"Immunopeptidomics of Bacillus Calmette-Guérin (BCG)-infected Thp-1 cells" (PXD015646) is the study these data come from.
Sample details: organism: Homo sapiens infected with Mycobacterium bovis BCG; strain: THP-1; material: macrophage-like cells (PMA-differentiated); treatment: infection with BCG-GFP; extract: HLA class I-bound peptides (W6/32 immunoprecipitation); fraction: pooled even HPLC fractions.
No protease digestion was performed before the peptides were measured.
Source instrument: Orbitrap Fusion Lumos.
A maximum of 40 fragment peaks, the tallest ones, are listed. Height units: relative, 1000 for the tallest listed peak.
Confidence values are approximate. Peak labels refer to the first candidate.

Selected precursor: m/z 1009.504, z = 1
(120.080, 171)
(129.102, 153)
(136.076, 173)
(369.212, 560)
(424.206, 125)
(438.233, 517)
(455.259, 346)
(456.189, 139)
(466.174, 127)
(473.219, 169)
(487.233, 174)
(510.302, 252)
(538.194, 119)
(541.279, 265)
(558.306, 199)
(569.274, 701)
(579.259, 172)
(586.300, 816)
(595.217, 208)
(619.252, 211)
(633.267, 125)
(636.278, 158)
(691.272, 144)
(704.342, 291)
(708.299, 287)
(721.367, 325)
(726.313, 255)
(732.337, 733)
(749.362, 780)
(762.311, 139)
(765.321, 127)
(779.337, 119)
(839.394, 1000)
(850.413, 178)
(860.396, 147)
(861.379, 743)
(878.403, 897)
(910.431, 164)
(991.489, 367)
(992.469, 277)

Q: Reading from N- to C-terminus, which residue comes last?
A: Leucine or isoleucine [L/I].

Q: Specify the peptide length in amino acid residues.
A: 9 amino acid residues.

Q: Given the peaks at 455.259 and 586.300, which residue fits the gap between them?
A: Between the peaks lies a gap of 131.041, matching methionine (M), for which the residue mass is 131.040.

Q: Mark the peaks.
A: {"424.21": "y3 +YEL", "726.31": "y6 +GNM", "839.39": "y7 +L", "910.43": "y8 +A", "455.26": "b5", "586.30": "b6 +M", "749.36": "b7 +Y", "878.40": "b8 +E", "708.30": "y6-H2O", "438.23": "b5-NH3", "569.27": "b6-NH3", "732.34": "b7-NH3", "860.40": "b8-H2O", "861.38": "b8-NH3", "558.31": "a6", "721.37": "a7", "850.41": "a8", "991.49": "prec-H2O", "992.47": "prec-NH3", "466.17": "internal GNMY", "538.19": "internal NMYE", "136.08": "imm. Y"}

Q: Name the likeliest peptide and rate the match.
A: VALGNMYEL [very strong]

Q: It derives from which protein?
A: Poly [ADP-ribose] polymerase 1 (PARP1, P09874, Homo sapiens), residues 924 to 932.

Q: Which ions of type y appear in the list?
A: y3, y6, y7 and y8.

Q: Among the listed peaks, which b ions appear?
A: b5, b6, b7 and b8.

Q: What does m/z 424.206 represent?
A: m/z 424.206, ion y3, the last 3 residues (YEL), charge 1+.